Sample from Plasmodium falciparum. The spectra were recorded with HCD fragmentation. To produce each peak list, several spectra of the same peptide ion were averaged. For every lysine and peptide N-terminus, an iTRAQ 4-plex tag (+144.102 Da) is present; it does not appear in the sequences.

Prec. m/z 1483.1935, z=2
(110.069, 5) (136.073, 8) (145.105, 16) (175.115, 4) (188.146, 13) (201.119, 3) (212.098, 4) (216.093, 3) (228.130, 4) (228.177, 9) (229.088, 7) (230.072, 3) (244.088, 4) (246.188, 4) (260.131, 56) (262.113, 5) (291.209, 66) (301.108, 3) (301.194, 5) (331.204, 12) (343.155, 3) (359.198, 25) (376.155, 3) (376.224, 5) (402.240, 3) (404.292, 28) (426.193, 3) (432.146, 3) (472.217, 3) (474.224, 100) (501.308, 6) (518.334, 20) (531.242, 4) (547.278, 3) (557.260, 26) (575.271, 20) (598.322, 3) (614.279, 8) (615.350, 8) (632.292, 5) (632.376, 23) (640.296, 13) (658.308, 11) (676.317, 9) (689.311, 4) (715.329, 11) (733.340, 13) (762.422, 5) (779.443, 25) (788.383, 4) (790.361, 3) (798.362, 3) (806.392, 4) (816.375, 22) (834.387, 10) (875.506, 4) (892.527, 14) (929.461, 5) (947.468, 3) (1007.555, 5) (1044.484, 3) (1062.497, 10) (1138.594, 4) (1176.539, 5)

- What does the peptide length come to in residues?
  24 residues in total.

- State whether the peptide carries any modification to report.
  No, none to report.

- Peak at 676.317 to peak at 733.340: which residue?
  That is a gap of 57.023, so it matches glycine (G) (residue mass 57.021).

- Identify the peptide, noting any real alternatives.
  DVDTTGTLDNYGMGNEMDIFNNLK
Conf.: 99%
Next best: nothing close

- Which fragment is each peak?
  136.073	imm. Y
145.105	whole tag
216.093	int NE-CO
228.130	int NL
229.088	int NN
230.072	int DN
244.088	int NE
260.131	b1+
262.113	int FN
291.209	y1+
301.108	int GNE
331.204	a2+
343.155	int LDN
359.198	b2+
376.155	int FNN
404.292	y2+
432.146	int MGNE
474.224	b3+
501.308	y3-NH3+
518.334	y3+
547.278	a4+
557.260	b4-H2O+
575.271	b4+
615.350	y4-NH3+
632.376	y4+
658.308	b5-H2O+
676.317	b5+
715.329	b6-H2O+
733.340	b6+
762.422	y5-NH3+
779.443	y5+
806.392	a7+
816.375	b7-H2O+
834.387	b7+
875.506	y6-NH3+
892.527	y6+
929.461	b8-H2O+
947.468	b8+
1007.555	y7+
1044.484	b9-H2O+
1062.497	b9+
1138.594	y8+
1176.539	b10+

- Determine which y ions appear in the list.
  y1, y2, y3, y4, y5, y6, y7 and y8.